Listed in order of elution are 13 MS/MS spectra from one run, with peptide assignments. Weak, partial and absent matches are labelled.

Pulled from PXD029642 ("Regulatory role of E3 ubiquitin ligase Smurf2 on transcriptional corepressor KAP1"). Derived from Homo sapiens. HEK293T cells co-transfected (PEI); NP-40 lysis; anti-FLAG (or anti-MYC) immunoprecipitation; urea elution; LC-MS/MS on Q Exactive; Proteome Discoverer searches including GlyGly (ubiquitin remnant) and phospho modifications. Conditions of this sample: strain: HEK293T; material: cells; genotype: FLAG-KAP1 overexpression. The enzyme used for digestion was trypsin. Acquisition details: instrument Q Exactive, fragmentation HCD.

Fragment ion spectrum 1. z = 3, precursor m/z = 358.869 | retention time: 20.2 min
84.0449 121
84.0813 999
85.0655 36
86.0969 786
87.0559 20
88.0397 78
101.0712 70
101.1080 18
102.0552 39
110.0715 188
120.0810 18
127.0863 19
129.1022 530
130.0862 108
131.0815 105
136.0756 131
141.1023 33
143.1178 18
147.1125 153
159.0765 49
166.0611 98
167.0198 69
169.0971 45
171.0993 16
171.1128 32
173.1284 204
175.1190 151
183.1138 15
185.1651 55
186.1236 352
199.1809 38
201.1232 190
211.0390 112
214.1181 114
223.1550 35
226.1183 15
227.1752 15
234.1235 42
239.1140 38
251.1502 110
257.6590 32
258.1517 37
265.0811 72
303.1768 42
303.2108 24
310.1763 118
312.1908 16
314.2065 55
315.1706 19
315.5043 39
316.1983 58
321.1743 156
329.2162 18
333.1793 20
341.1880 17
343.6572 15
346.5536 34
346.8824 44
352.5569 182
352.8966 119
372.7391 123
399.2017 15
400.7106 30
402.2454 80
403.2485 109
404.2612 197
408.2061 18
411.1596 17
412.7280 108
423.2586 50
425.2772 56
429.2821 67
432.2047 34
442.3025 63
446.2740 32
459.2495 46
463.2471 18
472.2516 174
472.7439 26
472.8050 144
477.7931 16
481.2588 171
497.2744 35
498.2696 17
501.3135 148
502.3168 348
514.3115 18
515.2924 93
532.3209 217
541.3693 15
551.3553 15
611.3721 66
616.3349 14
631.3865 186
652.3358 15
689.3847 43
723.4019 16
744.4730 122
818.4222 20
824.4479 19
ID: IHTGDKLYK
ID confidence: confident, 99%
Molecular formula: C49H79N13O14; Cleavages seen: 7 of 8; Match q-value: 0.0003
Assignments:
y1 147.1125
y2 310.1763
y3 423.2586
y4 551.3553
y6 723.4019
y7 824.4479
y7 2+ 412.7280
y8 2+ 481.2588
y8 3+ 321.1743
b2 251.1502
b6 652.3358
y1-H2O 129.1022
y1-NH3 130.0862
y8-H2O 2+ 472.2516
y8-NH3 2+ 472.7439
a2 223.1550
HTGD internal 411.1596
K-NH3 immonium 84.0813
L/I immonium 86.0969
D immonium 88.0397
K immonium 101.1080
H immonium 110.0715
Y immonium 136.0756

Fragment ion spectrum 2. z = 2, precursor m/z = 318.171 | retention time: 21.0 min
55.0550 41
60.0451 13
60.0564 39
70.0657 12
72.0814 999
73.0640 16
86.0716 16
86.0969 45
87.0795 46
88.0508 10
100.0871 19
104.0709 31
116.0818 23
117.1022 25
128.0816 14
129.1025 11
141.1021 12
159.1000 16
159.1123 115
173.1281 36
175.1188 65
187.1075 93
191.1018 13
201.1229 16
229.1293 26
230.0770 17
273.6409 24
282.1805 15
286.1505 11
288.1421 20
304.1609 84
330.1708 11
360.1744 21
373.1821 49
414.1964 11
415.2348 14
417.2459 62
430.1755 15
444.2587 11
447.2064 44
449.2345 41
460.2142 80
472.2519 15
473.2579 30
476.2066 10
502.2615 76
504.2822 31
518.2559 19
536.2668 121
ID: VSAGSSK
ID confidence: leaning, 70%
Assignments:
y5 449.2345
y6 536.2668
b2 187.1075
y1-H2O 129.1025
y6-H2O 518.2559
a2 159.1123
S immonium 60.0451
V immonium 72.0814

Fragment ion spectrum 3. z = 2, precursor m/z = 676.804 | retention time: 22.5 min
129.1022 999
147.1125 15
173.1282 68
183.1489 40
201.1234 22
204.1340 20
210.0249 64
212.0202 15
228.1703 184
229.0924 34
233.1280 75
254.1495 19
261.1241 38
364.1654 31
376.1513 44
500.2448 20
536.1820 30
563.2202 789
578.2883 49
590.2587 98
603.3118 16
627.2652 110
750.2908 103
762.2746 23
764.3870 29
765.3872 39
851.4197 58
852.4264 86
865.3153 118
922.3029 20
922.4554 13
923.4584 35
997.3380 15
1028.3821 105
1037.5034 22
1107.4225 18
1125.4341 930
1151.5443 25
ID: VKPYDC[Carbamidomethyl]PEC[Carbamidomethyl]GK
ID confidence: confident, 99%
Molecular formula: C57H89N15O19S2; Cleavages seen: 9 of 10; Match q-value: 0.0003
Assignments:
y1 147.1125
y2 204.1340
y3 364.1654
y5 590.2587
y6 750.2908
y7 865.3153
y8 1028.3821
y9 1125.4341
y9 2+ 563.2202
y10 2+ 627.2652
b2 228.1703
b5 603.3118
y1-H2O 129.1022
y9-H2O 1107.4225
PY-CO internal 233.1280
PY internal 261.1241
PYD internal 376.1513
PYDC[Carbamidomethyl] internal 536.1820
PYDC[Carbamidomethyl]PE internal 762.2746
Further peaks fit a co-eluting peptide: SINNASSVSTSQR (2+), giving b2 201.1234, b5 500.2448, y5 578.2883, y7 764.3870, y8 851.4197, y9 922.4554

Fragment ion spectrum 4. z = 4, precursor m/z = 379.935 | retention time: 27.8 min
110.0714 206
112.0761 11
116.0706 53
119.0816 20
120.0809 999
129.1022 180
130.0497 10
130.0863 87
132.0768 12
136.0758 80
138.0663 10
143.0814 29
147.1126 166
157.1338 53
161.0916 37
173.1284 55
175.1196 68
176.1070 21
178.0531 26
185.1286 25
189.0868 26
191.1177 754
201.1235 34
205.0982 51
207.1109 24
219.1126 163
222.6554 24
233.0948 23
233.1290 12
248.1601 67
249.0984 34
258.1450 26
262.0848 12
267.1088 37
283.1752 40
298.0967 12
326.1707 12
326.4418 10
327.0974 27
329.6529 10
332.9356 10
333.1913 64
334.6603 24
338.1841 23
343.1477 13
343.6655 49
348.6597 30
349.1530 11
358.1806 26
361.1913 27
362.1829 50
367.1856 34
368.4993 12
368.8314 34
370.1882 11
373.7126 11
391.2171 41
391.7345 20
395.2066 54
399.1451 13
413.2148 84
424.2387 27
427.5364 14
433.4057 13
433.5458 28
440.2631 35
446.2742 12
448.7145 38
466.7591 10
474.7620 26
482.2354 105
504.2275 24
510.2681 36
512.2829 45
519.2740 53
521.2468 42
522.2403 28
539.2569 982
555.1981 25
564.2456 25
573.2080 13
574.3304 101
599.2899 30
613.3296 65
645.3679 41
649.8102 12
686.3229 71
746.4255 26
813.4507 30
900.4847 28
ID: AFTC[Carbamidomethyl]HSSLTVHEK
ID confidence: confident, 99%
Molecular formula: C65H101N19O21S; Cleavages seen: 9 of 12; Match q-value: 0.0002
Assignments:
y1 147.1126
y3 413.2148
y3 2+ 207.1109
y4 512.2829
y5 613.3296
y7 813.4507
y8 900.4847
y9 2+ 519.2740
y10 2+ 599.2899
y11 2+ 649.8102
y11 3+ 433.5458
b2 219.1126
y1-H2O 129.1022
y1-NH3 130.0863
y2-H2O 258.1450
y3-H2O 395.2066
y9-H2O 2+ 510.2681
a2 191.1177
SL-CO internal 173.1284
SL internal 201.1235
HE-H2O internal 249.0984
TC[Carbamidomethyl] internal 262.0848
HE internal 267.1088
C[Carbamidomethyl]H internal 298.0967
TVH internal 338.1841
TC[Carbamidomethyl]H internal 399.1451
H immonium 110.0714
F immonium 120.0809

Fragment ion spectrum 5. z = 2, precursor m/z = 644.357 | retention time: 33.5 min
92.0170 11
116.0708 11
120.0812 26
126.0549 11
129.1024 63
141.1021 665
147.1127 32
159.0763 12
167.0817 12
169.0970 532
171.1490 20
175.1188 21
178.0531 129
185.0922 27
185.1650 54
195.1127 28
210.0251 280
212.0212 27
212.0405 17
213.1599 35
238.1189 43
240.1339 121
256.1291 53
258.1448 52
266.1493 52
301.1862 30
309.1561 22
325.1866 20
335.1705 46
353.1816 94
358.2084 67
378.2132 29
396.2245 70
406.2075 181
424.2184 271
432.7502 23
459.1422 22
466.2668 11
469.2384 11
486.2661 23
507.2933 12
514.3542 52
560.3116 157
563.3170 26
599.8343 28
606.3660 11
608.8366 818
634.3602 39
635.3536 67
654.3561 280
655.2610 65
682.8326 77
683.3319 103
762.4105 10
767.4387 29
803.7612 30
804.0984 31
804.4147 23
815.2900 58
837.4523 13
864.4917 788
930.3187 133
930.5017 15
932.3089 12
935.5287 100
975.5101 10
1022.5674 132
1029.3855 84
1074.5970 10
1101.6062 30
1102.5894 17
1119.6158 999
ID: APPSAPLPAQGPGK
ID confidence: confident, 99%
Molecular formula: C58H94N16O17; Cleavages seen: 11 of 13; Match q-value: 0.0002
Assignments:
y1 147.1127
y3 301.1862
y4 358.2084
y5 486.2661
y7 654.3561
y8 767.4387
y9 864.4917
y9 2+ 432.7502
y10 935.5287
y11 1022.5674
y12 1119.6158
y12 2+ 560.3116
y13 2+ 608.8366
b2 169.0970
b3 266.1493
b4 353.1816
b5 424.2184
b7 634.3602
b10 930.5017
y1-H2O 129.1024
y5-NH3 469.2384
y12-H2O 1101.6062
y12-NH3 1102.5894
y13-H2O 2+ 599.8343
b4-H2O 335.1705
b5-H2O 406.2075
a2 141.1021
a4 325.1866
a5 396.2245
parent-H2O 2+ 635.3536
SA internal 159.0763
PS-H2O internal 167.0817
PS internal 185.0922
PP internal 195.1127
PSA-H2O internal 238.1189
PSA internal 256.1291
PSAPL internal 466.2668
PLPAQ internal 507.2933
PPSAPL internal 563.3170

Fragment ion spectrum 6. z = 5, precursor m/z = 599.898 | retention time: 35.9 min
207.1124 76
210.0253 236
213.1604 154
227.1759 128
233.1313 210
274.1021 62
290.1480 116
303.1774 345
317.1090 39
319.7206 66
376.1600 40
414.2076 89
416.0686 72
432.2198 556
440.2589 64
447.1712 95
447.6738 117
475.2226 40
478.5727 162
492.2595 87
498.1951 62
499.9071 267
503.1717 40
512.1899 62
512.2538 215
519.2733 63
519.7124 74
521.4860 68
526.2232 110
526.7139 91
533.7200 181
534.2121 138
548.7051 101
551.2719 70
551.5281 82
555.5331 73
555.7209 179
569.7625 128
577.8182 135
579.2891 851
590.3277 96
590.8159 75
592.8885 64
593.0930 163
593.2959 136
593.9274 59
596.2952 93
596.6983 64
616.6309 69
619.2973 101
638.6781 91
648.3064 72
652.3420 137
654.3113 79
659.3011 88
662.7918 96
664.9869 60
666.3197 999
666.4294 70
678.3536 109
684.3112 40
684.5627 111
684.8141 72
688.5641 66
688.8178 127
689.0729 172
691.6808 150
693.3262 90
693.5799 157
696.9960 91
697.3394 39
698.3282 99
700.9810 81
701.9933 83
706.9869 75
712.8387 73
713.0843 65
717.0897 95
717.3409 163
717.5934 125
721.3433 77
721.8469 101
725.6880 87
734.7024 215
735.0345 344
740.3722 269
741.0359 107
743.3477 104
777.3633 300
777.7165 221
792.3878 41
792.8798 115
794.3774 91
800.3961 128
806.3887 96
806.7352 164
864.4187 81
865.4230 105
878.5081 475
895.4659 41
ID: LLSRPVPDQRPHKC[Carbamidomethyl]DIC[Carbamidomethyl]EQSFEQR
ID confidence: fairly confident, 90%
Molecular formula: C126H203N41O40S2; Cleavages seen: 9 of 23; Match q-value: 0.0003
Assignments:
y2 303.1774
y3 432.2198
y4 579.2891
y4 2+ 290.1480
y5 666.3197
y6 794.3774
b2 227.1759
b6 666.4294
b8 878.5081
b17 3+ 691.6808
b18 3+ 734.7024
y3-H2O 414.2076
y5-H2O 648.3064
y8-NH3 2+ 533.7200
parent-H2O 5+ 596.2952
SRPV internal 440.2589
b18 3+ iso1 735.0345

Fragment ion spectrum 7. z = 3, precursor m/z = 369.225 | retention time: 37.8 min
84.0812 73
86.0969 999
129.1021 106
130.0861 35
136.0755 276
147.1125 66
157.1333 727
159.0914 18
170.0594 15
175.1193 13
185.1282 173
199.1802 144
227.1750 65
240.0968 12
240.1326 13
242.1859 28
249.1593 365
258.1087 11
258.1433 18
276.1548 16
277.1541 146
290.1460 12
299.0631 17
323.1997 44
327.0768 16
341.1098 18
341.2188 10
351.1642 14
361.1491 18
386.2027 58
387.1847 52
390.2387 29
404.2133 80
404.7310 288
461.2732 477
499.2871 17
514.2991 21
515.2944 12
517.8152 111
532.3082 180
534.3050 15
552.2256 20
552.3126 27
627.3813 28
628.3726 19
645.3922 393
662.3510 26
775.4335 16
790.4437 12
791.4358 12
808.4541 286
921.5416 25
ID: ALLYLKQEK
ID confidence: confident, 99%
Molecular formula: C52H88N12O14; Cleavages seen: 8 of 8; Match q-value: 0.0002
Assignments:
y1 147.1125
y2 276.1548
y3 404.2133
y4 532.3082
y5 645.3922
y5 2+ 323.1997
y6 808.4541
y6 2+ 404.7310
y7 921.5416
y8 2+ 517.8152
b2 185.1282
b4 461.2732
y1-H2O 129.1021
y1-NH3 130.0861
y2-H2O 258.1433
y3-H2O 386.2027
y3-NH3 387.1847
y4-H2O 514.2991
y5-H2O 627.3813
y6-H2O 790.4437
y6-NH3 791.4358
a2 157.1333
LL-CO internal 199.1802
LL internal 227.1750
QE-H2O internal 240.0968
LK internal 242.1859
LY-CO internal 249.1593
QE internal 258.1087
LY internal 277.1541
LLY internal 390.2387
LKQE internal 499.2871
K-NH3 immonium 84.0812
L/I immonium 86.0969
Y immonium 136.0755

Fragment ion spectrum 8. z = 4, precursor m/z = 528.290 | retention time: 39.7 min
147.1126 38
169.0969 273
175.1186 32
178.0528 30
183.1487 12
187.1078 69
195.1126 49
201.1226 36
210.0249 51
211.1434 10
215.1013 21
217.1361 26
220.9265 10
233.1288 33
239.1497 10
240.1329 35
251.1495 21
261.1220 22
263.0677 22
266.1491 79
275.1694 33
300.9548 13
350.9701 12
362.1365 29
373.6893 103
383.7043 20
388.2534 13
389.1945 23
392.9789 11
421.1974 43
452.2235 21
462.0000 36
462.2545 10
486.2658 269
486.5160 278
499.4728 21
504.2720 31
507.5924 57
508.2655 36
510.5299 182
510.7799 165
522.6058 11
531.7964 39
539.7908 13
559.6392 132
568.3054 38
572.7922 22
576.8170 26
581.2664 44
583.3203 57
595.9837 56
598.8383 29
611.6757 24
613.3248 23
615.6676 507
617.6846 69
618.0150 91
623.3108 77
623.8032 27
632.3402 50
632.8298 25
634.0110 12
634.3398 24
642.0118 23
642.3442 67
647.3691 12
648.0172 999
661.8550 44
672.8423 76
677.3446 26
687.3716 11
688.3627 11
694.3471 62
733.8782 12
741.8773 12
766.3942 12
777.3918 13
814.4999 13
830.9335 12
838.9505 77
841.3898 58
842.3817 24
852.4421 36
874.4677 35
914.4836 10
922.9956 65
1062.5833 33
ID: APPPAPLLAPRPGETRPGC[Carbamidomethyl]R
ID confidence: fairly confident, 90%
Molecular formula: C92H152N30O25S; Cleavages seen: 9 of 19; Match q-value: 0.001
Assignments:
y1 175.1186
y6 2+ 373.6893
y12 2+ 677.3446
y13 2+ 733.8782
y15 2+ 838.9505
y15 3+ 559.6392
y16 2+ 874.4677
y16 3+ 583.3203
y17 2+ 922.9956
y17 3+ 615.6676
y17 4+ 462.0000
y18 3+ 648.0172
y18 4+ 486.2658
y19 4+ 510.5299
b2 169.0969
b3 266.1491
y17-NH3 2+ 914.4836
PL-CO internal 183.1487
PP internal 195.1126
PL internal 211.1434
y17 4+ iso1 462.2545
y18 4+ iso1 486.5160
y19 4+ iso1 510.7799

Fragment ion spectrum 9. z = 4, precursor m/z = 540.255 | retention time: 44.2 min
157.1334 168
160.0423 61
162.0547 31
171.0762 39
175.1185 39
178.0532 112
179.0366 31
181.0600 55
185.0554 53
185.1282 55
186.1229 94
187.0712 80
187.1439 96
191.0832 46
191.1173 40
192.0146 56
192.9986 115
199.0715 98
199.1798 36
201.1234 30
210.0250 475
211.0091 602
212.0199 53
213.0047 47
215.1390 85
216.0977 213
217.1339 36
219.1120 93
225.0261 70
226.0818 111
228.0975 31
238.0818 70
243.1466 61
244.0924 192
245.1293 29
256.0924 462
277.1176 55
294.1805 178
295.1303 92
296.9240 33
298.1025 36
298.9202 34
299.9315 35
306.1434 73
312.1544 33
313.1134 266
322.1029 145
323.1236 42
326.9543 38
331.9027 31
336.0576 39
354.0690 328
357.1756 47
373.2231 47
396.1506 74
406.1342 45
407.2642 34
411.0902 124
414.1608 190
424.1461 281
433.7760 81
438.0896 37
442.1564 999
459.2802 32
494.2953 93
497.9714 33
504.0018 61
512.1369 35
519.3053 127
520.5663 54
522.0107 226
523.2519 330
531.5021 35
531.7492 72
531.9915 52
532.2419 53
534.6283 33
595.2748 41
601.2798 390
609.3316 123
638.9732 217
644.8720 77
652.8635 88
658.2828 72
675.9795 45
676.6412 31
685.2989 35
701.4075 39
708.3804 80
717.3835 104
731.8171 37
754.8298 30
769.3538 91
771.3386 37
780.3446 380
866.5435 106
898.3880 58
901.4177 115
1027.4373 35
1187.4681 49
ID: NEIGGKPFKC[Carbamidomethyl]EEC[Carbamidomethyl]DSIFK
ID confidence: confident, 99%
Molecular formula: C93H144N24O31S2; Cleavages seen: 12 of 17; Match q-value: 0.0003
Assignments:
y2 294.1805
y3 407.2642
y4 494.2953
y6 769.3538
y7 898.3880
y8 1027.4373
y9 1187.4681
y10 2+ 658.2828
y11 2+ 731.8171
y12 2+ 780.3446
y12 3+ 520.5663
y15 2+ 901.4177
y15 3+ 601.2798
y16 3+ 638.9732
b2 244.0924
b3 357.1756
y12-H2O 2+ 771.3386
b2-H2O 226.0818
a2 216.0977
GGK internal 243.1466
KPF internal 373.2231

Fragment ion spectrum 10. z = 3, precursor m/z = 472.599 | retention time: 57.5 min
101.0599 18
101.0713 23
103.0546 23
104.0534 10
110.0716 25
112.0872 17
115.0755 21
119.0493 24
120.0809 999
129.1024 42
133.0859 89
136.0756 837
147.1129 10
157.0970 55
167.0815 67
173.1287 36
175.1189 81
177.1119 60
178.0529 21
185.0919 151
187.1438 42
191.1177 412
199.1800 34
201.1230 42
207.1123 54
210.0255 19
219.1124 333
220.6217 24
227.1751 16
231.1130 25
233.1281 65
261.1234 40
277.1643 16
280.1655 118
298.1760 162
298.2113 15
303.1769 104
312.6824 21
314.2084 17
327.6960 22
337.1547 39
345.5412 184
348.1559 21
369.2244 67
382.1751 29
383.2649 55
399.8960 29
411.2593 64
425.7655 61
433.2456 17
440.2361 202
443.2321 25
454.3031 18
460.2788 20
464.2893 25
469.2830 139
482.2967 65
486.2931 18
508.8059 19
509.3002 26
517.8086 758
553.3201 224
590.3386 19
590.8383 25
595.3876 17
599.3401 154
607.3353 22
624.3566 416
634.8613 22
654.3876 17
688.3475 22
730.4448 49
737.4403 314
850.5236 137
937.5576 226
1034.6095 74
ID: FAYPSLLAIHQR
ID confidence: confident, 99%
Molecular formula: C67H102N18O16; Cleavages seen: 11 of 11; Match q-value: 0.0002
Assignments:
y1 175.1189
y2 303.1769
y3 440.2361
y3 2+ 220.6217
y4 553.3201
y4 2+ 277.1643
y5 624.3566
y5 2+ 312.6824
y6 737.4403
y6 2+ 369.2244
y7 850.5236
y7 2+ 425.7655
y8 937.5576
y8 2+ 469.2830
y9 1034.6095
y9 2+ 517.8086
y9 3+ 345.5412
y10 2+ 599.3401
y10 3+ 399.8960
y11 2+ 634.8613
b2 219.1124
b3 382.1751
y5-NH3 607.3353
y8-H2O 2+ 460.2788
y9-H2O 2+ 508.8059
y9-NH3 2+ 509.3002
y10-H2O 2+ 590.3386
a2 191.1177
PS-CO internal 157.0970
PS-H2O internal 167.0815
SL-CO internal 173.1287
PS internal 185.0919
LL-CO internal 199.1800
SL internal 201.1230
LL internal 227.1751
YP-CO internal 233.1281
YP internal 261.1234
PSL-H2O internal 280.1655
PSL internal 298.1760
LLA internal 298.2113
SLL internal 314.2084
YPS internal 348.1559
PSLL internal 411.2593
PSLLA internal 482.2967
Q immonium 101.0713
H immonium 110.0716
R-NH3 immonium 112.0872
F immonium 120.0809
Y immonium 136.0756
y10-H2O 2+ iso1 590.8383

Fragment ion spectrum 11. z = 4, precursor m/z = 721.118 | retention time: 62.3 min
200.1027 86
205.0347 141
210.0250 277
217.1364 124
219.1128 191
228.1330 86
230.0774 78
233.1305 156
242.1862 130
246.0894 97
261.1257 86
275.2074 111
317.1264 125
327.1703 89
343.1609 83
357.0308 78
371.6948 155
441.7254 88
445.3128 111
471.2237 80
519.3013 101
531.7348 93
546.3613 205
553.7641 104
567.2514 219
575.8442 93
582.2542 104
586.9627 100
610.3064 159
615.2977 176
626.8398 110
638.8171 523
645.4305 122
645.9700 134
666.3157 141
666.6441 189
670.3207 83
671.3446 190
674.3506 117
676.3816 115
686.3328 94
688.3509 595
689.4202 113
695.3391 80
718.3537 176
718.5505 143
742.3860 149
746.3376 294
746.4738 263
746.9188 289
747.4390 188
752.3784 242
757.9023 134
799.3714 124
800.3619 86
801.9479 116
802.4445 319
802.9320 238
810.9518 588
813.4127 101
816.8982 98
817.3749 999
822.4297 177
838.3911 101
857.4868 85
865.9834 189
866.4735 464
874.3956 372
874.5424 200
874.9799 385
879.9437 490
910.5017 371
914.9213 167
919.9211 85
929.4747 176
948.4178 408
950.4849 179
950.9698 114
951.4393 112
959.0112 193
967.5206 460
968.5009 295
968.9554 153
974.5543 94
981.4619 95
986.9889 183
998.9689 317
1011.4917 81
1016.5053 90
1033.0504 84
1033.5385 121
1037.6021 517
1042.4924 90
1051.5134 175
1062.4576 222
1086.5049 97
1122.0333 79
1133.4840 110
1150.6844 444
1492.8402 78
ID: LKEEDMAMNAQQDNILYQTVTGLKK
ID confidence: confident, 99%
Molecular formula: C123H205N33O42S2; Cleavages seen: 17 of 24; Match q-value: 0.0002
Assignments:
y2 275.2074
y4 445.3128
y5 546.3613
y6 645.4305
y7 746.4738
y8 874.5424
y9 1037.6021
y9 2+ 519.3013
y10 1150.6844
y10 2+ 575.8442
y13 1492.8402
y13 2+ 746.9188
y14 2+ 810.9518
y15 2+ 874.9799
y16 2+ 910.5017
y17 2+ 967.5206
y18 2+ 1033.0504
b2 242.1862
b5 615.2977
b6 746.3376
b7 817.3749
b8 948.4178
b9 1062.4576
b9 2+ 531.7348
b10 1133.4840
b10 2+ 567.2514
y14-H2O 2+ 801.9479
y14-NH3 2+ 802.4445
y15-H2O 2+ 865.9834
y15-NH3 2+ 866.4735
y17-NH3 2+ 959.0112
b7-H2O 799.3714
AQ internal 200.1027
NI internal 228.1330
DN internal 230.0774
MN internal 246.0894
AMN internal 317.1264
DNI internal 343.1609

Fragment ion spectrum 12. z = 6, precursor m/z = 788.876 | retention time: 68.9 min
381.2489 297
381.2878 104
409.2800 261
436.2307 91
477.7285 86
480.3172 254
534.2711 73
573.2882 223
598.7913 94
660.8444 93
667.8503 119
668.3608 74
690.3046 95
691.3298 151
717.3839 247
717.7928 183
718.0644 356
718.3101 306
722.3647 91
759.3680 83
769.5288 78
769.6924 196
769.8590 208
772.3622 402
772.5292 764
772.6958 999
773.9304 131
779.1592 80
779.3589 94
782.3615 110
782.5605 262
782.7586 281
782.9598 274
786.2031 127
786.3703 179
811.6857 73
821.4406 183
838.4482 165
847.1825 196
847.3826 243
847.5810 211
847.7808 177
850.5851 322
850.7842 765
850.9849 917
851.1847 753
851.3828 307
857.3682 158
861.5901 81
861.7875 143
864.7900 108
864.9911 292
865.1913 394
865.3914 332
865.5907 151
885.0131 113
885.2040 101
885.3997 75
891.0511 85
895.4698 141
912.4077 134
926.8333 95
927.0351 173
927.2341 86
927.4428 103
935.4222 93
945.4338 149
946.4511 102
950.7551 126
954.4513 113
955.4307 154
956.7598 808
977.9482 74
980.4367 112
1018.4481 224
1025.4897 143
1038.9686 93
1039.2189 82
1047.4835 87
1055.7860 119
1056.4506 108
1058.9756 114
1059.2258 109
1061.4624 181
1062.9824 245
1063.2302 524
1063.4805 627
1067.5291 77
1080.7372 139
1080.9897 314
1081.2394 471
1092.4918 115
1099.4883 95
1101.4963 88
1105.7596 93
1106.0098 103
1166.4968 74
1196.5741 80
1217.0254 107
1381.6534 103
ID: VPLVAPEDLRDDIIENAPTTHTEEYSGEEKTWM[Oxidation]WWHNFR
ID confidence: fairly confident, 90%
Molecular formula: C212H307N55O67S; Cleavages seen: 18 of 38; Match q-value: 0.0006
Assignments:
y3 436.2307
y4 573.2882
y5 759.3680
y6 945.4338
y7 1092.4918
y9 2+ 690.3046
y14 2+ 955.4307
y16 2+ 1101.4963
y22 3+ 956.7598
y23 3+ 980.4367
y24 3+ 1018.4481
y25 3+ 1061.4624
y38 6+ 772.3622
b4 409.2800
b5 480.3172
b8 821.4406
b12 2+ 660.8444
b13 2+ 717.3839
b14 2+ 773.9304
b15 2+ 838.4482
b16 2+ 895.4698
a4 381.2878
parent 5+ 946.4511
y38 6+ iso1 772.5292
y38 6+ iso2 772.6958

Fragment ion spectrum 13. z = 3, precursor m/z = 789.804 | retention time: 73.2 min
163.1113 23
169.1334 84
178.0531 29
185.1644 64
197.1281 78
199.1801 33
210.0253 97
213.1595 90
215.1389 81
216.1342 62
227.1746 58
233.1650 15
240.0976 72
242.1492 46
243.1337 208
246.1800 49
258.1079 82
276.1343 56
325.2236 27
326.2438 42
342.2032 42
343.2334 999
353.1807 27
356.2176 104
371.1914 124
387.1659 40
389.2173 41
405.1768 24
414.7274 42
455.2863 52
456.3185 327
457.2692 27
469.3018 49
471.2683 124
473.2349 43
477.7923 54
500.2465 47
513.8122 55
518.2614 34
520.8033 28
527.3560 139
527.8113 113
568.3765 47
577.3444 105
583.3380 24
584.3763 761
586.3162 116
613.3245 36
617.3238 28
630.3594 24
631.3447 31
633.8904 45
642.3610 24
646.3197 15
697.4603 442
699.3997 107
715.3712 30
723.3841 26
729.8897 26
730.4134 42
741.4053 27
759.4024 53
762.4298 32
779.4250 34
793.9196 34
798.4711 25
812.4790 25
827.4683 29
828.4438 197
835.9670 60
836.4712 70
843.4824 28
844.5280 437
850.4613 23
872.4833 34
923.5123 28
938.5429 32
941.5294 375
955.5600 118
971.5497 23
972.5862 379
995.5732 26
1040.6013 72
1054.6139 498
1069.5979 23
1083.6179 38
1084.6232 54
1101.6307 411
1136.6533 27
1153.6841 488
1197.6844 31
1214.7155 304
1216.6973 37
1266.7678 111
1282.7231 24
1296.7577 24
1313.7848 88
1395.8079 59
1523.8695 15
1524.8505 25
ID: SKEQILELLVLEQFLGALPVK
ID confidence: confident, 99%
Molecular formula: C111H187N25O31; Cleavages seen: 17 of 20; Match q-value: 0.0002
Assignments:
y2 246.1800
y3 343.2334
y4 456.3185
y5 527.3560
y6 584.3763
y7 697.4603
y8 844.5280
y9 972.5862
y10 1101.6307
y11 1214.7155
y12 1313.7848
b2 216.1342
b4 473.2349
b5 586.3162
b6 699.3997
b7 828.4438
b7 2+ 414.7274
b8 941.5294
b8 2+ 471.2683
b9 1054.6139
b9 2+ 527.8113
b10 1153.6841
b10 2+ 577.3444
b11 1266.7678
b11 2+ 633.8904
b12 1395.8079
b13 1523.8695
b13 2+ 762.4298
b14 2+ 835.9670
y3-H2O 325.2236
y9-NH3 955.5600
y10-H2O 1083.6179
y11-NH3 1197.6844
y12-NH3 1296.7577
b8-H2O 923.5123
b10-NH3 1136.6533
PV-CO internal 169.1334
LV-CO internal 185.1644
PV internal 197.1281
IL-CO internal 199.1801
LV internal 213.1595
LE-CO internal 215.1389
IL internal 227.1746
EQ-H2O internal 240.0976
QI internal 242.1492
LE internal 243.1337
EQ internal 258.1079
QF internal 276.1343
LLV internal 326.2438
VLE internal 342.2032
EQI-H2O internal 353.1807
ILE internal 356.2176
EQI internal 371.1914
EQF-H2O internal 387.1659
QFL internal 389.2173
EQF internal 405.1768
ELLV internal 455.2863
ILEL internal 469.3018
LEQF internal 518.2614
b14 2+ iso1 836.4712